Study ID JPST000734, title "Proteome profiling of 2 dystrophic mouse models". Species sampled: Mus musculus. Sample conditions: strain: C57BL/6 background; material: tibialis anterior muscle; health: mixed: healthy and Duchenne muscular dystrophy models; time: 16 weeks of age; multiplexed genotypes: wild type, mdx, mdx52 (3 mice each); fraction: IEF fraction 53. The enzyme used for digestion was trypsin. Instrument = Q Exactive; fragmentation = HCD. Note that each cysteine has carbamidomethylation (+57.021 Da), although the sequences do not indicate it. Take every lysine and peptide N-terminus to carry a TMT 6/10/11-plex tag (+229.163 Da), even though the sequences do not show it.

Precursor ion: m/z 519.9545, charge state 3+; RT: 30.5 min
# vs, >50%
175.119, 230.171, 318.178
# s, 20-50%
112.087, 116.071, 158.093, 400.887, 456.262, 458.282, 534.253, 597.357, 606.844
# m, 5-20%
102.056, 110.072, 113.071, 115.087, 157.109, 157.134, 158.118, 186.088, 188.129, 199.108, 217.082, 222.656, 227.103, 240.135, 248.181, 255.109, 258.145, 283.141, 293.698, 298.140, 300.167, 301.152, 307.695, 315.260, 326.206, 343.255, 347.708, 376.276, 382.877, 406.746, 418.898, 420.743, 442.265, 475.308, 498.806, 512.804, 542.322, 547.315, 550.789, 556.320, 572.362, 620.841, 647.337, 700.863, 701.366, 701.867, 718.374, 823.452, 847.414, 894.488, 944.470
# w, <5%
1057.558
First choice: IDRPEAISEE(+14.02)R
Match confidence: 90%
Other candidates: none found
Modified residues: methylation on E10; Molecular formula: C63[13C]4H113N18[15N]O23; Error: +3.6 ppm; Share of listed intensity explained: 66%; Bonds covered: 10 of 10; Species: Mus musculus; Neutral mass: 1556.842 Da; Order not fixed by the main ion series: none
Annotated peaks: 318.178 (y2+), 175.119 (y1+), 230.171 (tag ion), 458.282 (b2+), 597.357 (b3-NH3+), 534.253 (y4+), 158.093 (y1-NH3+), 112.087 (immonium R-NH3), 456.262 (b6++), 718.374 (y6+), 944.470 (y8+), 620.841 (b9++), 343.255 (b1+), 307.695 (b3++), 420.743 (b5++), 227.103 (int PE), 556.320 (b8++), 102.056 (immonium E), 647.337 (y5+), 823.452 (b5-NH3+), 550.789 (y9++), 301.152 (y2-NH3+), 315.260 (a1+), 347.708 (b4-NH3++), 298.140 (int PEA), 547.315 (b8-H2O++), 512.804 (b7++), 894.488 (b6-NH3+), 847.414 (y7+), 199.108 (int PE-CO), 217.082 (int SE), 300.167 (y2-H2O+), 157.109 (y1-H2O+)